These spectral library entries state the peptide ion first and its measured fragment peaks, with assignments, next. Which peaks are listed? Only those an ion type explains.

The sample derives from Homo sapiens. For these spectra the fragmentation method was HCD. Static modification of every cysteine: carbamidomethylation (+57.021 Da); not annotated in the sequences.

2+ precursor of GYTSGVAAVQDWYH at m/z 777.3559
[110.07, 94] (H immonium) / [136.08, 250] (Y immonium) / [156.08, 264] (y1) /
[193.10, 260] (a2) / [221.09, 171] (b2) / [304.13, 142] (b3-H2O) /
[319.14, 239] (y2) / [322.14, 181] (b3) / [391.16, 116] (b4-H2O) /
[430.17, 70] (QDW internal) / [448.18, 104] (b5-H2O) / [466.19, 89] (b5) /
[505.22, 221] (y3) / [529.24, 215] (VQDW internal) / [547.25, 392] (b6-H2O) /
[565.26, 195] (b6) / [618.29, 227] (b7-H2O) / [620.25, 248] (y4) /
[689.33, 146] (b8-H2O) / [707.34, 119] (b8) / [730.30, 101] (y5-H2O) /
[731.28, 244] (y5-NH3) / [748.30, 284] (y5) / [788.40, 101] (b9-H2O) /
[806.40, 77] (b9) / [847.38, 525] (y6) / [918.42, 629] (y7) /
[989.45, 999] (y8) / [1088.52, 130] (y9) / [1145.54, 200] (y10) /
[1232.57, 140] (y11)
Chance of being right: 99%

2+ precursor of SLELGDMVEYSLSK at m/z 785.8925
[129.10, 257] (y1-H2O) / [130.09, 97] (y1-NH3) / [136.08, 440] (Y immonium) /
[147.11, 170] (y1) / [173.13, 999] (a2) / [201.12, 574] (b2) /
[215.14, 120] (LE-CO internal) / [225.12, 54] (LE-H2O internal) / [234.15, 97] (y2) /
[243.14, 116] (LE internal) / [251.10, 45] (YS internal) / [330.17, 253] (b3) /
[346.18, 85] (YSL-H2O internal) / [364.19, 38] (YSL internal) / [434.26, 136] (y4) /
[597.33, 137] (y5) / [726.37, 206] (y6) / [825.44, 112] (y7) /
[956.48, 120] (y8) / [1071.51, 114] (y9) / [1128.53, 237] (y10) /
[1241.62, 105] (y11)
Chance of being right: 99%

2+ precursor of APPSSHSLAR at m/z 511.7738
[110.07, 65] (H immonium) / [141.10, 144] (a2) / [157.10, 47] (PS-CO internal) /
[167.08, 30] (PS-H2O internal) / [169.10, 113] (b2) / [175.12, 52] (y1) /
[185.09, 89] (PS internal) / [195.11, 16] (PP internal) / [225.10, 19] (SH internal) /
[292.17, 36] (y5^2) / [335.68, 23] (y6^2) / [359.24, 35] (y3) /
[370.19, 17] (y7-H2O^2) / [379.20, 45] (y7^2) / [418.72, 43] (y8-H2O^2) /
[427.73, 418] (y8^2) / [446.27, 121] (y4) / [476.25, 999] (y9^2) /
[583.33, 60] (y5) / [664.30, 36] (b7) / [670.36, 80] (y6) /
[757.39, 144] (y7) / [854.45, 405] (y8) / [951.50, 115] (y9) /
[1022.54, 27] (precursor)
Chance of being right: 99%

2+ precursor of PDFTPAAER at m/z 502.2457
[175.12, 131] (y1) / [185.09, 189] (a2) / [195.08, 13] (b2-H2O) /
[199.11, 10] (TP internal) / [213.09, 502] (b2) / [221.13, 14] (FT-CO internal) /
[240.13, 14] (PAA internal) / [249.12, 12] (FT internal) / [272.15, 47] (y5^2) /
[304.16, 12] (y2) / [360.15, 184] (b3) / [364.15, 11] (DFT internal) /
[369.18, 12] (PAAE internal) / [375.20, 28] (y3) / [433.20, 49] (a4) /
[443.19, 86] (b4-H2O) / [446.23, 53] (y4) / [461.20, 70] (b4) /
[493.24, 57] (precursor-H2O^2) / [526.26, 58] (y5-NH3) / [543.29, 999] (y5) /
[644.33, 277] (y6) / [773.40, 39] (y7-H2O) / [791.40, 499] (y7) /
[888.42, 26] (y8-H2O) / [906.43, 499] (y8)
Chance of being right: 99%

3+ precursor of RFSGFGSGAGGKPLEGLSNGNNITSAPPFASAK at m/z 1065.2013
[120.08, 126] (F immonium) / [129.10, 139] (y1-H2O) / [130.09, 35] (y1-NH3) /
[147.11, 51] (y1) / [183.15, 104] (PL-CO internal) / [211.14, 85] (PL internal) /
[217.13, 64] (PF-CO internal) / [245.13, 43] (PF internal) / [305.18, 79] (y3) /
[340.19, 86] (PLE internal) / [342.18, 89] (NNI internal) / [376.22, 79] (y4) /
[391.21, 34] (b3) / [397.21, 71] (PLEG internal) / [413.22, 125] (APPF internal) /
[500.25, 59] (PPFAS internal) / [510.29, 41] (PLEGL internal) / [567.30, 38] (a5) /
[571.28, 61] (PPFASA internal) / [595.29, 87] (b5) / [620.34, 105] (y6) /
[652.32, 40] (b6) / [699.38, 149] (y7-H2O) / [717.39, 999] (y7) /
[739.35, 65] (b7) / [788.43, 113] (y8) / [796.38, 49] (b8) /
[839.41, 70] (a9) / [867.41, 154] (b9) / [875.46, 157] (y9) /
[924.43, 89] (b10) / [976.51, 309] (y10) / [981.45, 168] (b11) /
[1044.50, 37] (b22-NH3^2) / [1053.01, 75] (b22^2) / [1059.52, 55] (precursor-NH3^3) /
[1089.59, 55] (y11) / [1092.53, 74] (b12-NH3) / [1109.55, 341] (b12) /
[1203.63, 62] (y12) / [1230.61, 44] (b26-NH3^2) / [1239.10, 36] (b26^2) /
[1239.60, 75] (b26^2 13C) / [1319.67, 33] (b14) / [1374.70, 45] (y14) /
[1448.74, 52] (b15) / [1488.73, 34] (y15) / [1575.78, 37] (y16)
Chance of being right: 99%